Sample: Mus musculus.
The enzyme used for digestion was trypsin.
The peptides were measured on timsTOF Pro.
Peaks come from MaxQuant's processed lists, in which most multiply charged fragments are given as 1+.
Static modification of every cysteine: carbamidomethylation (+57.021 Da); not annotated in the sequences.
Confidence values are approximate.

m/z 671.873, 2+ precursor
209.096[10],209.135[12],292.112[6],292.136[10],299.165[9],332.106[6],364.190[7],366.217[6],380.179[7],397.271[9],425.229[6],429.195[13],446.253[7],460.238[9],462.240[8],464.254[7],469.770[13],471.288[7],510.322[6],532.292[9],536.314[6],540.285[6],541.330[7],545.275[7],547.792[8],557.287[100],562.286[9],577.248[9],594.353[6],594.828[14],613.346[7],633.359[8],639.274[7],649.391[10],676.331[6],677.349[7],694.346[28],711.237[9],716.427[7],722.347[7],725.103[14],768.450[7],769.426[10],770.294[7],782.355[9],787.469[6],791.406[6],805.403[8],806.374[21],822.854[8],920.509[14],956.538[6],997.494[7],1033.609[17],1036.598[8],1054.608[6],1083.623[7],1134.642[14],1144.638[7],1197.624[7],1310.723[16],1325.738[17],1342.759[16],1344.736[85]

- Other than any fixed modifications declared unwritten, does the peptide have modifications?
  The answer is no.

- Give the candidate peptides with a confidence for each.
  1. AHTLILHPPSEK, confident

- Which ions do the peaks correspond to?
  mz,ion
292.136,b3-H2O+
460.238,y4+
536.314,b5+
557.287,y5+
649.391,b6+
676.331,y6-H2O+
694.346,y6+
768.450,b7-H2O+
920.509,y8+
1134.642,y10+